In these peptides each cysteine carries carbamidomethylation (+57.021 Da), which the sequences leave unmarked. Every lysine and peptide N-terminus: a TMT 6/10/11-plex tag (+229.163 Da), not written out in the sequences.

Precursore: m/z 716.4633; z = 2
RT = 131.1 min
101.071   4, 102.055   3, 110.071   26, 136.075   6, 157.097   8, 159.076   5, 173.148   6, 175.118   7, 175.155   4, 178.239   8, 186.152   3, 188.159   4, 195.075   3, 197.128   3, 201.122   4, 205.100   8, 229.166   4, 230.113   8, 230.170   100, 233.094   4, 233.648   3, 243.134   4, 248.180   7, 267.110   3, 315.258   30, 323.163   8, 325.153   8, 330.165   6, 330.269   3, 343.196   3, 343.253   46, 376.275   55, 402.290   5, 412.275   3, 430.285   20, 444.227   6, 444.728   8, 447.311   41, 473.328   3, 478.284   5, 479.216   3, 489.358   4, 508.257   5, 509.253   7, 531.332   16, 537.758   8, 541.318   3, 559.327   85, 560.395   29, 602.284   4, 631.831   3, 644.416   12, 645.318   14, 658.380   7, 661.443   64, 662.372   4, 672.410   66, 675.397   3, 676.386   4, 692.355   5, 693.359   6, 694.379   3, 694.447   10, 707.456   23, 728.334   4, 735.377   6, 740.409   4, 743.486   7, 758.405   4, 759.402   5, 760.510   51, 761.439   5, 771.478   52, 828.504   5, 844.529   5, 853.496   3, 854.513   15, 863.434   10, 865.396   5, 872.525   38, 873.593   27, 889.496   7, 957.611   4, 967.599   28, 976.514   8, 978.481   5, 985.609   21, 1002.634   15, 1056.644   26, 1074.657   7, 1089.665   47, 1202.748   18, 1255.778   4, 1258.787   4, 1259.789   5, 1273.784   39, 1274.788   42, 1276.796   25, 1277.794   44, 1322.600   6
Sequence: LSEIVTLAK
Confidence: 99%
Modified residues: only the fixed ones | Calculated monoisotopic mass: 1430.9114 Da | Precursor error: +0.4 ppm | Intensity explained: 65% | Bond coverage: 8 of 8 | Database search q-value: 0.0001 | From protein: Succinate--CoA ligase [ADP-forming] subunit beta, mitochondrial (SUCLA2, A0ABI7ZC75) | Taxon: Felis catus | Measured neutral mass: 1430.912 Da
Peak annotations:
ion	m/z
tag ion	230.170
b3	559.327
b4	672.410
y4	661.443
y1	376.275
b5	771.478
y5	760.510
y8	1089.665
b1	343.253
y2	447.311
b6	872.525
a1	315.258
y3	560.395
b7-18	967.599
y6	873.593
b8	1056.644
parent-18^2+	707.456
b7	985.609
b2	430.285
a3	531.332
b6-18	854.513
y7	1002.634
y4-17	644.416
y5-17	743.486
int. SEI	330.165
a2	402.290
a6	844.529
a7	957.611
int. EI	243.134
int. VT	201.122
b3-18	541.318
imm E	102.055
b2-18	412.275

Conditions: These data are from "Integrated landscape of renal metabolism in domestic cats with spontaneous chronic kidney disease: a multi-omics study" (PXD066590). organism=Felis catus. Experimental condition: material: kidney cortex. Proteins were cut into peptides with trypsin. Spectra from Orbitrap Fusion Lumos.